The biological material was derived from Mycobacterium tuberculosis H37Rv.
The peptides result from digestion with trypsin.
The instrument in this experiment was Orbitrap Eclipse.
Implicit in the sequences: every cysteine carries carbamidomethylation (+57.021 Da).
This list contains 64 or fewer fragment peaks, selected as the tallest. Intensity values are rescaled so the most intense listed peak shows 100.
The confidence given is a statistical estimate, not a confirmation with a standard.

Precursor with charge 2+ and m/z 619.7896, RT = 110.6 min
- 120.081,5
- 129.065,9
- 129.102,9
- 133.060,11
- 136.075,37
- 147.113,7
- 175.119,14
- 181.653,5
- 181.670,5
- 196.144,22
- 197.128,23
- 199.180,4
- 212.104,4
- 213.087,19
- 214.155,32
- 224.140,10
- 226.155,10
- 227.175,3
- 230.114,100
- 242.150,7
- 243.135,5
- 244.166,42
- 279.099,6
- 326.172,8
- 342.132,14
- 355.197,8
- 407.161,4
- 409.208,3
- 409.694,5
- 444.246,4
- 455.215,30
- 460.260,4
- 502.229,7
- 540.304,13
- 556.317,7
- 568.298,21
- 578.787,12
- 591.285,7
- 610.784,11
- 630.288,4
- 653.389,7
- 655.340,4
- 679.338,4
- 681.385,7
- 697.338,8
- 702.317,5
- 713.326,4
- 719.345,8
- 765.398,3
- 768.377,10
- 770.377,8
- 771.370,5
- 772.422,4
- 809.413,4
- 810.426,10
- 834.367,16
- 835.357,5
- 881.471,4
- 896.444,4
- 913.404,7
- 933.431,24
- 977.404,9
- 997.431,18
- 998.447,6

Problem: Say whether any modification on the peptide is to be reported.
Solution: Yes, it has oxidation on M6.

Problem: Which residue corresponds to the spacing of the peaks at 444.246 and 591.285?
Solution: The gap equals 147.039 and corresponds to methionine (M) with oxidation, which has a residue mass of 147.035.

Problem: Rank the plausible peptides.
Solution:
#1 QIYDQM[Oxidation]AEPK - high, 99%

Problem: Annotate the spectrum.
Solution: 129.102: y1-H2O; 136.075: Y immonium; 147.113: y1; 214.155: a2; 224.140: b2-H2O; 226.155: y2-H2O; 242.150: b2; 244.166: y2; 355.197: y3-H2O; 444.246: y4; 502.229: b4-H2O; 591.285: y5; 610.784: p-H2O²⁺; 630.288: b5-H2O; 655.340: y6-CH4SO; 702.317: y6-NH3; 719.345: y6; 834.367: y7; 933.431: y8-CH4SO; 977.404: b8-H2O; 997.431: y8

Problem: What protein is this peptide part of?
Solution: NADH-quinone oxidoreductase subunit B (nuoB, P9WJH1), residues 86 to 95.

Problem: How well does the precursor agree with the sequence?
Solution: Taking 619.7897 as the calculated m/z, the error equals -0.2 ppm.

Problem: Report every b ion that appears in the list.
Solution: b2.

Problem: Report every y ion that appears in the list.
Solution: y1, y2, y4, y5, y6, y7 and y8.